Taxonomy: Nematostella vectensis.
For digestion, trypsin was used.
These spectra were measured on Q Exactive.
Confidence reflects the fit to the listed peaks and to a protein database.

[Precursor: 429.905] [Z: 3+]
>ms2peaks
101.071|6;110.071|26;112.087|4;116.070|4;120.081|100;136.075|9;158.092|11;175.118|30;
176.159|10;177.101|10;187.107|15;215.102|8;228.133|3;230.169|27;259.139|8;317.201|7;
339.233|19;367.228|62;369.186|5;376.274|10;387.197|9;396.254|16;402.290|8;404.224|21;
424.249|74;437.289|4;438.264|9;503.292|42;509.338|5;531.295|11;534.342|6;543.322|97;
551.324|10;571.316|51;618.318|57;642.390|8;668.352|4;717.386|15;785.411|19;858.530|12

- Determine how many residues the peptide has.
  Peptide length = 9 residues.

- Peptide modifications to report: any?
  Yes. Present: a TMT 6/10/11-plex tag on the N-terminus.

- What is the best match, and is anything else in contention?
  [TMT6plex]-HGFVDVQTR
Chance of being right: 99%

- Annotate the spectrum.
  120.081 is imm(F); 543.322 is a3; 424.249 is b2; 367.228 is b1; 618.318 is y5; 571.316 is b3; 503.292 is y4; 175.118 is y1; 230.169 is tag ion; 110.071 is imm(H); 404.224 is y3; 785.411 is b5; 339.233 is a1; 396.254 is a2; 187.107 is int(VD-CO); 717.386 is y6; 158.092 is y1-NH3; 387.197 is y3-NH3; 259.139 is y2-NH3; 215.102 is int(VD); 101.071 is imm(Q); 112.087 is imm(R-NH3); 228.133 is int(VQ)

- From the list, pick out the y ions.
  y1, y3, y4, y5 and y6.